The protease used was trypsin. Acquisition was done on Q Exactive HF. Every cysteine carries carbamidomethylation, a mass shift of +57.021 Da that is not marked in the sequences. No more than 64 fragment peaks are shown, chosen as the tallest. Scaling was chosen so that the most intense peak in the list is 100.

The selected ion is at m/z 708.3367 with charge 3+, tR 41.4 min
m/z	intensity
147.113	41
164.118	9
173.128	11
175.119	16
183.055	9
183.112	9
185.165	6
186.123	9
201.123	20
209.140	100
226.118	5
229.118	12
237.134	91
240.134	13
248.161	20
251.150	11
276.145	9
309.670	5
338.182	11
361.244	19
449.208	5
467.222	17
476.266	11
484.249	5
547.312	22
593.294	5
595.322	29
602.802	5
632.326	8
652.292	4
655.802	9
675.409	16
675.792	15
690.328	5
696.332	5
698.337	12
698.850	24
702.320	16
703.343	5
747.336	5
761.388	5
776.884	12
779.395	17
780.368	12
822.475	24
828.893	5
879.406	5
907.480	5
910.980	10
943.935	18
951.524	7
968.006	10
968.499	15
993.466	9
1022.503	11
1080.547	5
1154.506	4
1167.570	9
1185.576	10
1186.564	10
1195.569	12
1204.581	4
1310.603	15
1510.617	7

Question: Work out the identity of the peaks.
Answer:
y1	147.113
int(VT-CO)	173.128
int(VT-H2O)	183.112
int(VT)	201.123
a2	209.140
int(DL)	229.118
b2	237.134
y2	248.161
b3	338.182
y3	361.244
b4-H2O	449.208
b4	467.222
y4	476.266
y5	547.312
b5	595.322
y11 2+	655.802
y6	675.409
parent-H2O 3+	702.320
y7	822.475
y13 2+	828.893
y15 2+	943.935
y8	951.524
y16 2+	993.466
y9	1080.547
y10	1195.569
y11	1310.603

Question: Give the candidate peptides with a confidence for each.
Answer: HVTEKW[Dioxidation]DDEEFKADLTK
Confidence: strong

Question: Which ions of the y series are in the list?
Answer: y1, y2, y3, y4, y5, y6, y7, y8, y9, y10, y11, y13, y15 and y16.

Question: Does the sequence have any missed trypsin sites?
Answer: 2 skipped, after K5 and K12.

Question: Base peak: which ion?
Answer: m/z: 209.140 | Ion: a2 | Description: the first 2 residues (HV), charge 1+, minus CO

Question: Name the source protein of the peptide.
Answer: Enolase-phosphatase E1 (A0A7M7Q3N3), residues 48 to 64.